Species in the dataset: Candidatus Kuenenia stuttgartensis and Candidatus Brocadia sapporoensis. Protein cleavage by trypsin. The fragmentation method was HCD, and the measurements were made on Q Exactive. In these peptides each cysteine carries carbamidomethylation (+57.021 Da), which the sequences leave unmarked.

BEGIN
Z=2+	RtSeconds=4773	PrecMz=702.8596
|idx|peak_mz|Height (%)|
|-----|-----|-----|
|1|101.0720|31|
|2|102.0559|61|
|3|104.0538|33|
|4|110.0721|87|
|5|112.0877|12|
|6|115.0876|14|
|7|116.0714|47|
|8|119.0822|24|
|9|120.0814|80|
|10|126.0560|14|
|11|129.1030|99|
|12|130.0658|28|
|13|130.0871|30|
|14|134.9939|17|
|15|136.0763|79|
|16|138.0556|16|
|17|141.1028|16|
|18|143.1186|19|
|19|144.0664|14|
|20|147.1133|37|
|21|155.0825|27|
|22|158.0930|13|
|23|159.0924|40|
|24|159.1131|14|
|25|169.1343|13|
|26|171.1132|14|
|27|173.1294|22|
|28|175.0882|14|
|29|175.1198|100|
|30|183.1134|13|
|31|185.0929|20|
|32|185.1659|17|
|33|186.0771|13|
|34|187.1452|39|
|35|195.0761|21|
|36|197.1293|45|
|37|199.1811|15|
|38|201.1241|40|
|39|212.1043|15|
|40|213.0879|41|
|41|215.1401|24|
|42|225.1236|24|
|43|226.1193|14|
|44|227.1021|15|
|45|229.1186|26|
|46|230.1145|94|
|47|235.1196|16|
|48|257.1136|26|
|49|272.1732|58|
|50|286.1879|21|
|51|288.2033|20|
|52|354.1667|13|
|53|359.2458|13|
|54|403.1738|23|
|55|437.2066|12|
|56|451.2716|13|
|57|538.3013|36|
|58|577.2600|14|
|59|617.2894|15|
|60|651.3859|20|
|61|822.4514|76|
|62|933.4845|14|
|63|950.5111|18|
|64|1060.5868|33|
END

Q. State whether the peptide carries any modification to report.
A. Yes, this peptide carries cyclisation to pyroglutamate on the N-terminus.

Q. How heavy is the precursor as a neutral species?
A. 1403.705 Da, which is the difference m/z − 1.00728 multiplied by 2.

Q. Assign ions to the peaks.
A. y1 +R 175.1198, y2 +L 288.2033, y3 +Y 451.2716, y4 +S 538.3013, y5 +L 651.3859, y7 +GN 822.4514, y8 +Q 950.5111, b2 +(-17.03)-QL 225.1236, b3 +E 354.1667, y1-NH3 158.0930, y8-NH3 933.4845, b4-H2O 437.2066, a2 197.1293, imm Q 101.0720, imm E 102.0559, imm R-NH3 112.0877, imm Y 136.0763

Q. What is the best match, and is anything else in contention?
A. (-17.03)-QLETQGNLSYLR
Confidence in the match: 0.99